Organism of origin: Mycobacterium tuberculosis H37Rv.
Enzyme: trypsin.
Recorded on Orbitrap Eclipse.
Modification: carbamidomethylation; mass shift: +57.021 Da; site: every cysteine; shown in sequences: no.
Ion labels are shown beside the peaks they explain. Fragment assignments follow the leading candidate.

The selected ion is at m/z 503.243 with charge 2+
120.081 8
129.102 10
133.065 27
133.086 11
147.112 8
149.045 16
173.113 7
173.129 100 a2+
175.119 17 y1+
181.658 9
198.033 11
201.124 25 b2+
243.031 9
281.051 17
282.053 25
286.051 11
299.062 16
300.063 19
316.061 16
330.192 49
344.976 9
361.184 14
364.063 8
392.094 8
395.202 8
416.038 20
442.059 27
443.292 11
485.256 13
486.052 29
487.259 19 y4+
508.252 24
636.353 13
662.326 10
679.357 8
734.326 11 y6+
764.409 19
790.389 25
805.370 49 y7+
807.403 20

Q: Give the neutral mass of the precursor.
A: Neutral mass: 1004.471 Da; formula: (m/z − 1.00728) × 2.

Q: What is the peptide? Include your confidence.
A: TVASCPNTR
Estimated probability: 0.98

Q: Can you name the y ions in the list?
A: y1, y4, y6 and y7.

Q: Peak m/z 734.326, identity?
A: The ion at m/z 734.326 is y6+, corresponding to the last 6 residues (SCPNTR), charge 1+.

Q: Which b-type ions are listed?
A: b2.